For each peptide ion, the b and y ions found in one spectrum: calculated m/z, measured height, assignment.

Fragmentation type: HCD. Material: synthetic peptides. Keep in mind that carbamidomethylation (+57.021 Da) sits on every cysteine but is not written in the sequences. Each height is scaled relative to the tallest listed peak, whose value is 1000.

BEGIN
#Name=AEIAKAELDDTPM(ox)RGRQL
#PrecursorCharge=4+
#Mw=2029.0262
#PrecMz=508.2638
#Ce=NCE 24
#mass,Abund,assignment
610.656,1000,y16³⁺
572.961,290,y15³⁺
201.087,240,b2
653.670,160,y17³⁺
602.791,110,y10²⁺
487.764,100,y8²⁺
549.282,100,y14³⁺
759.372,80,y13²⁺
545.277,60,y9²⁺
659.333,40,y11²⁺
723.854,30,y12²⁺
314.171,20,b3
437.240,20,y7²⁺
513.303,20,b5
713.383,20,b7
823.420,20,y14²⁺
132.102,10,y1
439.891,10,y11³⁺
END

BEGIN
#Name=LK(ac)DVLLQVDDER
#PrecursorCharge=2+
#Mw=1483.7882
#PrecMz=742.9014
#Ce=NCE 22
#mass,Abund,assignment
1201.606,1000,y10
874.427,740,y7
761.342,690,y6
987.511,660,y8
284.197,640,b2
498.292,430,b4
611.376,420,b5
724.460,390,b6
633.284,340,y5
399.224,300,b3
534.215,270,y4
1086.579,240,y9
852.519,170,b7
951.587,170,b8
686.359,150,y11²⁺
304.162,120,y2
419.188,80,y3
1066.614,50,b9
1181.641,50,b10
175.119,40,y1
1310.684,30,b11
END

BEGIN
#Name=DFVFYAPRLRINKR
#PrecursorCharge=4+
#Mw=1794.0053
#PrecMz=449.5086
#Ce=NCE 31
#mass,Abund,assignment
511.644,1000,y12³⁺
478.621,820,y11³⁺
263.103,120,b2
429.598,120,y10³⁺
175.119,100,y1
643.894,100,y10²⁺
717.428,50,y11²⁺
400.267,30,y6²⁺
526.844,30,y8²⁺
562.362,30,y9²⁺
303.214,20,y2
375.244,20,y9³⁺
560.667,20,y13³⁺
END

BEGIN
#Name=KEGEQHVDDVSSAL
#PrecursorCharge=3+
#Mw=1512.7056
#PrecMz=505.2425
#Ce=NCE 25
#mass,Abund,assignment
691.813,1000,b13²⁺
132.102,912,y1
656.294,633,b12²⁺
569.262,443,b10²⁺
519.728,392,b9²⁺
612.778,380,b11²⁺
203.139,279,y2
290.171,38,y3
462.215,25,b8²⁺
709.326,25,b6
808.395,25,b7
1038.449,13,b9
1137.517,13,b10
END